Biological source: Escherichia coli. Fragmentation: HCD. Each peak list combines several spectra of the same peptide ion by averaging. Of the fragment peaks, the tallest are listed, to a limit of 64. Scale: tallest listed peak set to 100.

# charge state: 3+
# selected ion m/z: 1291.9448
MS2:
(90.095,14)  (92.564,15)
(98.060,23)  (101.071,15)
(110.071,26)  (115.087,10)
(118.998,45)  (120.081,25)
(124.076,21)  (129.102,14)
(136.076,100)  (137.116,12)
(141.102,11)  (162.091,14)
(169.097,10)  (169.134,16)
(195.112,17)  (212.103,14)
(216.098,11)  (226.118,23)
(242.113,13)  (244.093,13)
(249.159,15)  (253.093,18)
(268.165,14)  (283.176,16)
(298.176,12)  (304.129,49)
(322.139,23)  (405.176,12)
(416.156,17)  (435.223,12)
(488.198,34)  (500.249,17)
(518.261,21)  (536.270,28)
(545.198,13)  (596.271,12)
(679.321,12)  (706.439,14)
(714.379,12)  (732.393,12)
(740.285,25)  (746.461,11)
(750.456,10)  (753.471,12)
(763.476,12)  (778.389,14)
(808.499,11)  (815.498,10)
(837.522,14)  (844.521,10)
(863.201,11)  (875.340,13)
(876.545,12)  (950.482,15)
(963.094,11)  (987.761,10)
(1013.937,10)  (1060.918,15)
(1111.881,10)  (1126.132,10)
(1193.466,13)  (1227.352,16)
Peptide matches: {"ASYITPVPGGVGPMTVATLIEN[Deamidated]TLQAC[Carbamidomethyl]VEYHDPQDE": "low, 60%", "another sequence or form": "low, 40%"}
Fragment matches:
m/z 488.198: y4
m/z 740.285: y6 +HD
m/z 322.139: b3 +ASY
m/z 435.223: b4 +I
m/z 536.270: b5 +T
m/z 732.393: b7 +PV
m/z 304.129: b3-H2O
m/z 518.261: b5-H2O
m/z 714.379: b7-H2O
m/z 212.103: internal PGG
m/z 298.176: internal TPV
m/z 416.156: internal YHD
m/z 500.249: internal PMTVA
m/z 545.198: internal EYHD
m/z 101.071: Imm-Q
m/z 110.071: Imm-H
m/z 136.076: Imm-Y